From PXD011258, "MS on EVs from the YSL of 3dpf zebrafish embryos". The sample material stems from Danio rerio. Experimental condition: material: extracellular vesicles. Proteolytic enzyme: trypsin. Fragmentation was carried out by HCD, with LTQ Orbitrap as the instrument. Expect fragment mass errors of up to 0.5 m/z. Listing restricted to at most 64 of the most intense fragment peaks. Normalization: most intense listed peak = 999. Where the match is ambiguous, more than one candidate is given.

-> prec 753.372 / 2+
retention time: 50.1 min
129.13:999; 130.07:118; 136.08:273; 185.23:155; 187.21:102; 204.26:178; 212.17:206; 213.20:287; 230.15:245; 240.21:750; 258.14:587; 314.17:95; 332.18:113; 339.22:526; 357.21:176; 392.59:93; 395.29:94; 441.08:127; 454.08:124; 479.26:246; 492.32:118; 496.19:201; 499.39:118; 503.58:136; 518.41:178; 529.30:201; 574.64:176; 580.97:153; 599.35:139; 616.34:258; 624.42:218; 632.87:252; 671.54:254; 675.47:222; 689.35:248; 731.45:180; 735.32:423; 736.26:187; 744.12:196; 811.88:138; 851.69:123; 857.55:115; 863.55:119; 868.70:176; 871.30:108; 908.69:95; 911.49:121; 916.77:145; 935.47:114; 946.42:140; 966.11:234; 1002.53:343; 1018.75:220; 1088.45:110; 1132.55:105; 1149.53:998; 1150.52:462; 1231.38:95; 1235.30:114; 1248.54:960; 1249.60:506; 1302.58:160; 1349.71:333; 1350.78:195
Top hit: [Carbamidomethyl]-VTVFEQEHFQGK, more likely than not, 70%
Measured neutral mass: 1504.729 Da
Fragment assignments:
129.13  a1
1149.53  y9
1248.54  y10
240.21  b2-H2O
258.14  b2
339.22  b3-H2O
1249.60  y10 isotope
1150.52  y9 isotope
1002.53  y8
1349.71  y11
616.34  y5
479.26  y4
230.15  a2
675.47  y11(2+)
1350.78  y11 isotope
204.26  y2
357.21  b3
1302.58  b10
599.35  y5-NH3
332.18  y3
314.17  y3-H2O